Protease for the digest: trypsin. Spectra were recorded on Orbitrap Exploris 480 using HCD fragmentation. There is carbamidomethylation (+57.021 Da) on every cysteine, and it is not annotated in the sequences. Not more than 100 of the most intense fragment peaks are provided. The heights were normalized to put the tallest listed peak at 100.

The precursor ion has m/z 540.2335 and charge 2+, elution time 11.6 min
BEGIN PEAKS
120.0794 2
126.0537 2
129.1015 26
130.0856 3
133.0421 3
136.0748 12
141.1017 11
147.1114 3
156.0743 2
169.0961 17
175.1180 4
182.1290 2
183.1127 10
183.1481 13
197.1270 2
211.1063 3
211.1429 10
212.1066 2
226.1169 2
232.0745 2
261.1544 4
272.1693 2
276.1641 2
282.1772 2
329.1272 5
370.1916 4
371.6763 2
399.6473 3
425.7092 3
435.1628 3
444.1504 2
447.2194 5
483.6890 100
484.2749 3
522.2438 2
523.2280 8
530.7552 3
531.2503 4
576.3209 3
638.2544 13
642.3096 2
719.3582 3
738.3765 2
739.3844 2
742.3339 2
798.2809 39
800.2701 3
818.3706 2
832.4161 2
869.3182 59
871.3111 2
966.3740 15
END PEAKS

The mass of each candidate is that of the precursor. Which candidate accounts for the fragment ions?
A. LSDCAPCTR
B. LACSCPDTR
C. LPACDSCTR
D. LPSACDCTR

C = LPACDSCTR. Matched b and y ions per candidate: 4 for A, 4 for B, 12 for C and 7 for D.

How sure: secure, 99%
Assignments:
175.1180  y1+
276.1641  y2+
523.2280  y4+
638.2544  y5+
798.2809  y6+
399.6473  y6++
869.3182  y7+
435.1628  y7++
966.3740  y8+
483.6890  y8++
211.1429  b2+
282.1772  b3+
183.1481  a2+
141.1017  PA-CO internal
169.0961  PA internal
232.0745  AC internal
329.1272  PAC internal
444.1504  PACD internal
133.0421  Imm-C(cam)